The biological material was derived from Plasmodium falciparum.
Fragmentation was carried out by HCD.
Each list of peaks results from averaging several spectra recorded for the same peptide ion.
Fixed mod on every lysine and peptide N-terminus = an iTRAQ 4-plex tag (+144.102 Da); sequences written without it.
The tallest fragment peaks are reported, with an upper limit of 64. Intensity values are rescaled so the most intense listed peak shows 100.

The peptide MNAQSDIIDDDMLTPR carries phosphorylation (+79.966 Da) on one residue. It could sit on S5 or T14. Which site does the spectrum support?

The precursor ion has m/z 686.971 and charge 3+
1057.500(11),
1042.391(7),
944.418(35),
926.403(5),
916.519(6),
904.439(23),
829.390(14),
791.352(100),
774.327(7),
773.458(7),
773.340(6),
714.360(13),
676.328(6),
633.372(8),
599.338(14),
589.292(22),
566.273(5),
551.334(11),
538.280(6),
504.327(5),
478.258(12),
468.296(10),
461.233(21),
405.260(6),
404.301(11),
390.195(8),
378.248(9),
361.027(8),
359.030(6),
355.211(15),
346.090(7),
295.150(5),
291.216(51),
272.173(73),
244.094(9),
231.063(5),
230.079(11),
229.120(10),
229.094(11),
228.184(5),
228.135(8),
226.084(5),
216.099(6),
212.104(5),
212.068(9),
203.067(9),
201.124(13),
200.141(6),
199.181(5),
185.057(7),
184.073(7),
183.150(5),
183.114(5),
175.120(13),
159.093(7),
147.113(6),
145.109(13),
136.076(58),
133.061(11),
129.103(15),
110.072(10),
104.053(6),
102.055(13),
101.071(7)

Agreement with b5 at 676.328, b7 at 904.439 and y8 at 1042.391 is found for T14 but not for S5. So it is T14: MNAQSDIIDDDMLT(+79.97)PR.

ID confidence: 99%
Explained peaks:
y1 175.120
y2 272.173
y4 566.273
y8 1042.391
b2 390.195
b3 461.233
b4 589.292
b5 676.328
b6 791.352
b7 904.439
y3-H3PO4 355.211
y4-H3PO4 468.296
y5-H3PO4 599.338
y6-H3PO4 714.360
y7-H3PO4 829.390
y8-H3PO4 944.418
y9-H3PO4 1057.500
b6-H2O 773.340
b6-NH3 774.327
internal-SD-H2O 185.057
internal-DI-CO 201.124
internal-SD 203.067
internal-QS 216.099
internal-DI 229.120
internal-DD 231.063
internal-DDD 346.090
imm Q 101.071
imm M 104.053
cleaved tag 145.109